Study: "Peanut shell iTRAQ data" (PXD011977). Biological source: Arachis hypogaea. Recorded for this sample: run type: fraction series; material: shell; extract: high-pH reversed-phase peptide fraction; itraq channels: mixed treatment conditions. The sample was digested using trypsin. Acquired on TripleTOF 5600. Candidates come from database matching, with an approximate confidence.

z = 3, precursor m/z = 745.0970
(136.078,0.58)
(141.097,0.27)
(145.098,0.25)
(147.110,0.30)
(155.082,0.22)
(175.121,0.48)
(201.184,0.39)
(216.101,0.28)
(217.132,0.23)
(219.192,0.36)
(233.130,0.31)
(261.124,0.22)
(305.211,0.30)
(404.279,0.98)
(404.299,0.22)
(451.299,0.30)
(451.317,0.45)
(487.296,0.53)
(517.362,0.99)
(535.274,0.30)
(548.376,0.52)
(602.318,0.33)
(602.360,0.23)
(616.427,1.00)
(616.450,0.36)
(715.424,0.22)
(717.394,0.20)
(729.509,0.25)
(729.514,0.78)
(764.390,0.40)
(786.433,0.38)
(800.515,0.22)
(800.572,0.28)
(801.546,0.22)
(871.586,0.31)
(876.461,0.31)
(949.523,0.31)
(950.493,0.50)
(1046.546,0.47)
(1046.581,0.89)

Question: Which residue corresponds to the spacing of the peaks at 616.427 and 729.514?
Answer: That is a gap of 113.087, so it matches leucine or isoleucine (L/I) (residue mass 113.084).

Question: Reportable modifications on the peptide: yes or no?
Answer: The answer is yes: an iTRAQ 8-plex tag on the N-terminus.

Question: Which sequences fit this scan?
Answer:
1) [iTRAQ8plex]-VLVLAATNTPYALDQAIR (prob. 0.99)

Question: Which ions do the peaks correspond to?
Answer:
| m/z | ion |
|---|---|
| 175.12 | y1 |
| 487.30 | y4 |
| 602.32 | y5 |
| 786.43 | y7 |
| 949.52 | y8 |
| 1046.55 | y9 |
| 404.28 | b1 |
| 517.36 | b2 |
| 616.43 | b3 |
| 729.51 | b4 |
| 871.59 | b6 |
| 261.12 | int. PY |
| 136.08 | immonium Y |
| 305.21 | whole tag |